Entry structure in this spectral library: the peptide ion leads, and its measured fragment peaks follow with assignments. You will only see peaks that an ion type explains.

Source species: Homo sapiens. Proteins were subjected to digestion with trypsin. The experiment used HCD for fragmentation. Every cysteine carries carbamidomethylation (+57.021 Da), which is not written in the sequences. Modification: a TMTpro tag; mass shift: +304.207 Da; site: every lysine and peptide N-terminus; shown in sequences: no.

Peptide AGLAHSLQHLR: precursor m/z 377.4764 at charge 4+
* 110.07  10000 = H immonium
* 112.09  109 = R-NH3 immonium
* 143.12  451 = internal GL-CO
* 158.09  250 = y1-NH3
* 171.11  232 = internal GL
* 173.13  1069 = internal SL-CO
* 175.12  2208 = y1
* 181.11  705 = internal AH-CO
* 197.10  197 = internal HS-CO
* 201.12  161 = internal SL
* 207.09  159 = internal HS-H2O
* 209.10  1455 = internal AH
* 213.13  565 = y3²⁺
* 223.16  202 = internal HL-CO
* 225.10  788 = internal HS
* 242.15  161 = internal LQ
* 251.15  256 = internal HL
* 268.65  312 = y4-NH3²⁺
* 271.18  277 = y2-NH3
* 277.16  106 = y4²⁺
* 278.12  119 = internal AHS-H2O
* 288.20  1681 = y2
* 296.13  298 = internal AHS
* 297.50  601 = y7³⁺
* 305.21  1157 = intact tag
* 321.18  174 = y8³⁺
* 348.26  362 = a1
* 379.21  241 = internal LQH
* 405.28  190 = a2
* 407.25  183 = y3-H2O
* 408.23  341 = y3-NH3
* 412.24  731 = b6-H2O²⁺
* 421.25  685 = b6²⁺
* 425.26  1626 = y3
* 433.27  4683 = b2
* 436.75  581 = y7-H2O²⁺
* 445.75  933 = y7²⁺
* 466.24  431 = internal HSLQ
* 468.78  157 = b7-H2O²⁺
* 472.26  149 = y8-H2O²⁺
* 481.27  230 = y8²⁺
* 518.36  952 = a3
* 535.31  160 = y4-H2O
* 536.29  607 = y4-NH3
* 546.36  1991 = b3
* 553.32  1208 = y4
* 589.40  137 = a4
* 617.39  1655 = b4
* 649.38  129 = y5-NH3
* 666.40  1083 = y5
* 735.43  243 = y6-H2O
* 736.41  754 = y6-NH3
* 753.43  3420 = y6
* 890.49  287 = y7
* 961.53  124 = y8
Probability correct: 99%

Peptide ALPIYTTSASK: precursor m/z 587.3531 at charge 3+
* 136.08  9688 = Y immonium
* 159.08  291 = internal SA
* 161.09  185 = internal TS-CO
* 171.08  762 = internal TS-H2O
* 183.15  342 = internal LP-CO
* 189.09  138 = internal TS
* 211.14  308 = internal LP
* 228.10  105 = internal SAS-H2O
* 237.12  349 = internal YT-CO
* 246.11  107 = internal SAS
* 247.11  814 = internal YT-H2O
* 265.12  519 = internal YT
* 305.22  622 = intact tag
* 339.71  106 = y4-H2O²⁺
* 348.26  210 = a1
* 374.21  145 = internal PIY
* 376.25  2166 = b1
* 451.32  2258 = y1
* 461.34  382 = a2
* 489.34  8994 = b2
* 520.34  219 = y2-H2O
* 538.35  4773 = y2
* 591.38  210 = y3-H2O
* 609.39  2317 = y3
* 671.48  1571 = a4
* 678.41  325 = y4-H2O
* 696.42  2307 = y4
* 699.47  10000 = b4
* 779.46  190 = y5-H2O
* 797.47  840 = y5
* 834.54  340 = a5
* 862.54  1570 = b5
* 880.51  134 = y6-H2O
* 898.52  338 = y6
* 945.57  289 = b6-H2O
* 963.58  104 = b6
Probability correct: 99%

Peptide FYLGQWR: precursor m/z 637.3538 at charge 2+
* 112.09  1332 = R-NH3 immonium
* 120.08  1395 = F immonium
* 136.08  1537 = Y immonium
* 157.11  694 = y1-H2O
* 158.09  2966 = y1-NH3
* 159.09  5402 = W immonium
* 175.12  10000 = y1
* 299.17  1002 = internal LGQ
* 305.22  2066 = intact tag
* 344.17  3704 = y2-NH3
* 361.20  1613 = y2
* 372.17  520 = internal GQW
* 424.29  904 = a1
* 452.28  3414 = b1
* 462.23  613 = internal YLGQ
* 472.23  562 = y3-NH3
* 489.25  778 = y3
* 529.25  894 = y4-NH3
* 546.28  1691 = y4
* 587.36  517 = a2
* 615.35  4776 = b2
* 642.34  1240 = y5-NH3
* 659.36  1593 = y5
* 700.44  613 = a3
* 728.43  2979 = b3
* 785.45  2496 = b4
* 805.40  726 = y6-NH3
* 822.43  2365 = y6
* 885.52  957 = a5
* 913.51  1903 = b5
Probability correct: 99%

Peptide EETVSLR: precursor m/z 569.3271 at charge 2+
* 112.09  764 = R-NH3 immonium
* 157.11  290 = y1-H2O
* 158.09  1899 = y1-NH3
* 175.12  10000 = y1
* 270.14  183 = internal TVS-H2O
* 271.18  1012 = y2-NH3
* 288.16  280 = internal TVS
* 288.20  990 = y2
* 305.21  1118 = intact tag
* 357.22  214 = y3-H2O
* 358.21  1436 = y3-NH3
* 375.23  1090 = y3
* 434.26  1242 = b1
* 457.28  308 = y4-NH3
* 474.30  829 = y4
* 535.31  271 = a2
* 557.34  251 = y5-H2O
* 560.32  541 = parent-H2O²⁺
* 563.30  1840 = b2
* 575.35  3671 = y5
* 636.35  480 = a3
* 646.34  1146 = b3-H2O
* 664.35  4017 = b3
* 686.38  299 = y6-H2O
* 704.39  3008 = y6
* 745.40  491 = b4-H2O
* 763.42  2105 = b4
* 822.45  422 = a5
* 832.44  1719 = b5-H2O
* 850.45  2531 = b5
* 945.51  410 = b6-H2O
Probability correct: 99%